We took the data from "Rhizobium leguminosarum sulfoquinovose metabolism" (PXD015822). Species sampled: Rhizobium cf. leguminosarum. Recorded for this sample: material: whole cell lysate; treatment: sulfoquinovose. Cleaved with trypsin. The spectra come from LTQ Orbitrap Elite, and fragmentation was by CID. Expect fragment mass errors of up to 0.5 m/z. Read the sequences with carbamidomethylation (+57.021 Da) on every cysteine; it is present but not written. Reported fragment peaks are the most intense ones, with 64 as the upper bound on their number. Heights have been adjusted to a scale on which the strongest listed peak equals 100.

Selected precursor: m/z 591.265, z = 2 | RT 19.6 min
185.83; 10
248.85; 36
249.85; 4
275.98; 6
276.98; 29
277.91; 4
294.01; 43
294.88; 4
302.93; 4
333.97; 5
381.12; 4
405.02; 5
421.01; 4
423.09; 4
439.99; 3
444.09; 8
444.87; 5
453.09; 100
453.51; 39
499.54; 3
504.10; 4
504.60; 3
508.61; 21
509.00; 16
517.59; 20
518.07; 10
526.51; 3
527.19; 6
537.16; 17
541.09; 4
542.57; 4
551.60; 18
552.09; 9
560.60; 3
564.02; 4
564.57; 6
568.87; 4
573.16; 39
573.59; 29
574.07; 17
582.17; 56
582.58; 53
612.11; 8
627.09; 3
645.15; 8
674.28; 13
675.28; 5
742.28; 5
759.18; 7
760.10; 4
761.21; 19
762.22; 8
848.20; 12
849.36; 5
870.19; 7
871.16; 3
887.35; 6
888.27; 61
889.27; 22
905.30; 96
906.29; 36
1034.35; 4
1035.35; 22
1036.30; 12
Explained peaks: 294.01: y2+ +FK; 423.09: y3+ +E; 537.16: y4+ +N; 674.28: y5+ +H; 761.21: y6+ +S; 381.12: y6++; 848.20: y7+ +S; 905.30: y8+ +G; 453.09: y8++; 1034.35: y9+ +E; 517.59: y9++; 276.98: b2+ +FE; 333.97: b3+ +G; 421.01: b4+ +S; 645.15: b6+ +SH; 759.18: b7+ +N; 888.27: b8+ +E; 1035.35: b9+ +F; 275.98: y2-H2O+; 405.02: y3-H2O+; 887.35: y8-H2O+; 444.09: y8-H2O++; 508.61: y9-H2O++; 627.09: b6-H2O+; 742.28: b7-NH3+; 870.19: b8-H2O+; 582.17: precursor-H2O++; 675.28: y5+ 13C; 760.10: b7+ 13C; 762.22: y6+ 13C; 849.36: y7+ 13C; 889.27: b8+ 13C; 906.29: y8+ 13C; 1036.30: b9+ 13C
Assignment: FEGSSHNEFK - confident, 99%
Bonds covered: 9 of 9
Order not fixed by the main ion series: none